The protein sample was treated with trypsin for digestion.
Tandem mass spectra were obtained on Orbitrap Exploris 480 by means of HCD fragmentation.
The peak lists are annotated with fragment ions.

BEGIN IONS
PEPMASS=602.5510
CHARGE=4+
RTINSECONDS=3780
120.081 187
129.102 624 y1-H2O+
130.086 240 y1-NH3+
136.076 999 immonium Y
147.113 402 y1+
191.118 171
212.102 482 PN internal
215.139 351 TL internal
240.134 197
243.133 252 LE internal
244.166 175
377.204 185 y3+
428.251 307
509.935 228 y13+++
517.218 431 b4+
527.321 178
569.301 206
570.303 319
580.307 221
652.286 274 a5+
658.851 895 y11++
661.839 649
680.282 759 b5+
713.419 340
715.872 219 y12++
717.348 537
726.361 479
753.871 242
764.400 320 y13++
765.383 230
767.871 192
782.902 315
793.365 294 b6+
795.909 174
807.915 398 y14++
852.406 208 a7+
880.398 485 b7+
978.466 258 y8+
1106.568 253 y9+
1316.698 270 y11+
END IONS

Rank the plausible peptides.
ERAC[+57.0215]YLSPNPLKEETLETEK (confidence 0.99)

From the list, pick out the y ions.
y1, y3, y8, y9, y11, y12, y13 and y14.

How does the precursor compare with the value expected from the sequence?
m/z (calc) = 602.5507; error = +0.5 ppm.